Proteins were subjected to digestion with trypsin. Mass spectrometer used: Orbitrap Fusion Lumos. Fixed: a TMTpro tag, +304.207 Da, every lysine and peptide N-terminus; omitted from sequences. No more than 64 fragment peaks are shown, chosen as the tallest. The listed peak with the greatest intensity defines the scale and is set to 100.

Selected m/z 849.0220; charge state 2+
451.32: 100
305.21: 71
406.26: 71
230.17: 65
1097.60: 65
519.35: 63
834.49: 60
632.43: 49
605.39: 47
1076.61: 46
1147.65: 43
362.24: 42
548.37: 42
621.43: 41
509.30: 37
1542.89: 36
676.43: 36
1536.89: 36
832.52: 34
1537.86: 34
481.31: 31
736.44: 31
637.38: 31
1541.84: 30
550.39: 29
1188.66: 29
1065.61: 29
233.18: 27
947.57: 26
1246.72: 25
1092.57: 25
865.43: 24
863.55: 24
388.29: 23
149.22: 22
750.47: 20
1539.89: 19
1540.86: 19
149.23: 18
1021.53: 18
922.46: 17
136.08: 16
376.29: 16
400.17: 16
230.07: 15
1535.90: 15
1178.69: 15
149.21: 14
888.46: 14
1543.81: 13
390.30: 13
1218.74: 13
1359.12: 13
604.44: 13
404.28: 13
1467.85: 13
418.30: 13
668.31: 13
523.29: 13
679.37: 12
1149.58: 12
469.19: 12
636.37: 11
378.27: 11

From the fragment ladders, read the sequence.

In neutral form, the 2+ precursor at m/z 849.0220 has a mass of 1696.029 Da.

Reading from the C-terminal end, the y series starts at water plus a proton (19.018):
y1 451.32: +432.30 = K(+304.21)
y2 550.39: +99.07 = V
y3 621.43: +71.04 = A
y4 750.47: +129.04 = E
y5 863.55: +113.08 = L/I
y7 1065.61: +202.06 = a gap (could be A + M, or C + V, or D + S, in either order)
y8 1178.69: +113.08 = L/I
Whole peptide (MH+) minus the last y ion: 518.35 = a gap (could be L/I + T, after taking off the terminal +304.21, in either order)

b-ion series, N-terminus onward, starting at 1.007 (a proton):
b1 406.26: +405.25 = T with the terminal +304.21
b2 519.35: +113.09 = L/I
b3 632.43: +113.08 = L/I
b5 834.49: +202.06 = a gap (could be A + M, or C + V, or D + S, in either order)
b6 947.57: +113.08 = L/I
b7 1076.61: +129.04 = E
b8 1147.65: +71.04 = A
b9 1246.72: +99.07 = V
Step from the final b ion to the whole peptide (MH+ - H2O): 432.31 = K(+304.21)

What the steps support is TLL[gap 202.06]LEAVK; they leave the rest open. Read L as L or I.

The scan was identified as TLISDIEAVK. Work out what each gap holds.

202.06 Da is SD, whose residues add up to 202.059.
The peptide's calculated mass is 1696.027 Da.

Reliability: 99%
Assigned peaks:
m/z 451.32: y1+
m/z 305.21: whole tag
m/z 406.26: b1+
m/z 519.35: b2+
m/z 834.49: b5+
m/z 632.43: b3+
m/z 1076.61: b7+
m/z 1147.65: b8+
m/z 621.43: y3+
m/z 550.39: y2+
m/z 1065.61: y7+
m/z 947.57: b6+
m/z 1246.72: b9+
m/z 863.55: y5+
m/z 750.47: y4+
m/z 1178.69: y8+
m/z 604.44: a3+
m/z 378.27: a1+